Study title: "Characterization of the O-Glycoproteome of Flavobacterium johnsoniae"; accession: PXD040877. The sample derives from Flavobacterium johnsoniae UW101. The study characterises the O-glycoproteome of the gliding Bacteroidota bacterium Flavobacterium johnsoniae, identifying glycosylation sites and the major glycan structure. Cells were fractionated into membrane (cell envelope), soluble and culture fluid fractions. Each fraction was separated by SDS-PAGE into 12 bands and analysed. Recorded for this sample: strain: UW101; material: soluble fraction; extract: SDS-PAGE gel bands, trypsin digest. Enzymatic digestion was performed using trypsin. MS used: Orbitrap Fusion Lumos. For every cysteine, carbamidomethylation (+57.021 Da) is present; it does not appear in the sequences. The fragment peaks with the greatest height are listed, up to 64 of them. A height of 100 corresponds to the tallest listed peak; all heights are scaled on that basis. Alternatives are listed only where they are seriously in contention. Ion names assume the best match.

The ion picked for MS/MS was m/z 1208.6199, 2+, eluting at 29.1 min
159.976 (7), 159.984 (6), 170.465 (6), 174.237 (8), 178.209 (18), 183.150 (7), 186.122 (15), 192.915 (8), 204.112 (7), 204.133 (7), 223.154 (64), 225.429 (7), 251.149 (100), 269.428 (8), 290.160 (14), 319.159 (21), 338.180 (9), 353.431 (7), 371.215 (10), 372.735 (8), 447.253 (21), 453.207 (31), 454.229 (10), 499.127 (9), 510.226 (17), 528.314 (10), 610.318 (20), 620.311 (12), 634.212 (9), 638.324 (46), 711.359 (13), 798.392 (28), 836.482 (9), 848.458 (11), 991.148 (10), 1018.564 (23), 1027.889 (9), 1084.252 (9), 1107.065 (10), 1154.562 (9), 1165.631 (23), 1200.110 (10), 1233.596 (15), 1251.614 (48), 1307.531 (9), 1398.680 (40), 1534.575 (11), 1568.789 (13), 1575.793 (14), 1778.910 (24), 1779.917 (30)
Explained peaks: 186.122 = y2-H2O; 204.133 = y2; 223.154 = a2; 251.149 = b2; 319.159 = y3; 338.180 = b3; 447.253 = y4; 453.207 = b4; 454.229 = PAGEV internal; 510.226 = b5; 528.314 = PLGIF internal; 610.318 = y5; 620.311 = b6-H2O; 638.324 = b6; 711.359 = y6; 798.392 = y7; 848.458 = b8; 1018.564 = b10; 1107.065 = b21++; 1154.562 = y11; 1165.631 = b11; 1200.110 = parent-NH3++; 1233.596 = y12-H2O; 1251.614 = y12; 1398.680 = y13; 1568.789 = y15; 1778.910 = y17; 1779.917 = y17 13C
Leading candidate: HLSDGKPLGIFPAGEVSTYKDGK
Assignment confidence: confident, 99%
Molecular formula: C109H170N28O34; Monoisotopic mass: 2415.2434 Da; Precursor error: -7.5 ppm; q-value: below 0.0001; Protein's organism: Flavobacterium johnsoniae; Observed mass: 2415.225 Da; Order taken from the database: H1-L2, P7-L8, G9-I10, A13-V16, G22-K23